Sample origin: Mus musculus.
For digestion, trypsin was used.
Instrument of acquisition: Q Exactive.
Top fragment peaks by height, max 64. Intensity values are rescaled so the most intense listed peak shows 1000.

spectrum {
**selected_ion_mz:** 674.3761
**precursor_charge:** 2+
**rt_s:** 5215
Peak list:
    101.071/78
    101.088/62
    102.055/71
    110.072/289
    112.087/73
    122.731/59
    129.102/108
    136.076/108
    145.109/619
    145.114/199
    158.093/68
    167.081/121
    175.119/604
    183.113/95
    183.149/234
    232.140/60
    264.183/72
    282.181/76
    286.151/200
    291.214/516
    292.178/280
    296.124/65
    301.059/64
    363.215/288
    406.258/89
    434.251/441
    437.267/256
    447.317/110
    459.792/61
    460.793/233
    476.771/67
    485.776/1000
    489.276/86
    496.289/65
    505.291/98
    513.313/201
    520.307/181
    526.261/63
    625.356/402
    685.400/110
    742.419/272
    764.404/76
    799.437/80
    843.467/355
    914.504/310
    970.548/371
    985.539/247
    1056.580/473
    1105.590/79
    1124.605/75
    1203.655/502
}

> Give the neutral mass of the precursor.
In daltons, 1346.738, from (m/z − 1.00728) × 2.

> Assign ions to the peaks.
y1 +R (175.119), y2 +G (232.140), y5 +PIA (513.313), y7 +AT (685.400), y8 +G (742.419), y9 +T (843.467), y10 +A (914.504), y11 +A (985.539), y12 +A (1056.580), b1 +(itraq4)-F (292.178), b2 +A (363.215), b3 +A (434.251), b4 +A (505.291), y1-NH3 (158.093), y3-NH3 (286.151), y5-NH3 (496.289), a1 (264.183), a3 (406.258), PIA internal (282.181), Imm-R-NH3 (112.087), intact tag (145.109)

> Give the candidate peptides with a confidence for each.
(itraq4)-FAAATGATPIAGR
P(correct): 99%

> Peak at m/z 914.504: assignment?
That peak, m/z 914.504, is y10: the last 10 residues (ATGATPIAGR), charge 1+.

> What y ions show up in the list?
y1, y2, y5, y7, y8, y9, y10, y11 and y12.

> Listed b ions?
b1, b2, b3 and b4.